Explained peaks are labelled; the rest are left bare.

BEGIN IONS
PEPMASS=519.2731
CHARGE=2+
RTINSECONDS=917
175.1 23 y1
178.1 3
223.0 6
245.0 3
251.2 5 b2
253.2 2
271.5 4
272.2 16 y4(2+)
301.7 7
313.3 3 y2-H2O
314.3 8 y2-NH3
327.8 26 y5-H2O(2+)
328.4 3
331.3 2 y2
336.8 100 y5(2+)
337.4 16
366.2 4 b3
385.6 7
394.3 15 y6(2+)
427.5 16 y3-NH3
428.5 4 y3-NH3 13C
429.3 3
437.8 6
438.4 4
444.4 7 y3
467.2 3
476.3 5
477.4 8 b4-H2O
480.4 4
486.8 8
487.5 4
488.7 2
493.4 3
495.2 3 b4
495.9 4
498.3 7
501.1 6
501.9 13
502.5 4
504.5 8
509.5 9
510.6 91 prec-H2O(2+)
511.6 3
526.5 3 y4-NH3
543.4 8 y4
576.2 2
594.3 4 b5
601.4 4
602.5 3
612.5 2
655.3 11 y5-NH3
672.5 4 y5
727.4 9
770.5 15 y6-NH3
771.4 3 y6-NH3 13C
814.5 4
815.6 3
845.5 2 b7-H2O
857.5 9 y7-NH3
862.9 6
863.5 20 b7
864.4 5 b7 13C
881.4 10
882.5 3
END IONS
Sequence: YSDEVIRR
Chance of being right: 0.99
Other candidates: none in contention
Mods: none
Molecular formula: C44H72N14O15
Calculated monoisotopic mass: 1036.5302 Da
Mass error: +1.4 ppm
Matched intensity: 68%
Bond coverage: 6 of 7
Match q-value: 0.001
Protein: Large ribosomal subunit protein uL6 (rplF, A0A1F2PM65)
Protein positions: 164-171
Protein's organism: Acetobacterium wieringae
Precursor neutral mass: 1036.532 Da
Order not shown by the fragments: Y1-S2

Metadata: Organisms in this study: Acetobacterium wieringae and Anaerotignum neopropionicum DSM 3847. The sample: strain: Acetobacterium wieringae strain JM + Anaerotignum neopropionicum DSM 3847; material: cell pellet; treatment: carbon monoxide with 20 mM acetate; medium: basal medium with 1 mM formate, 0.1 g/L yeast extract, 20 mM acetate, CO/N2/CO2 (50:30:20) headspace; time: day 15; extract: SDS lysate, in-gel trypsin digest; fraction: gel slice 3. enzyme=trypsin. The instrument in this experiment was LTQ Orbitrap; ions were fragmented by CID. Expect fragment mass errors of up to 0.5 m/z.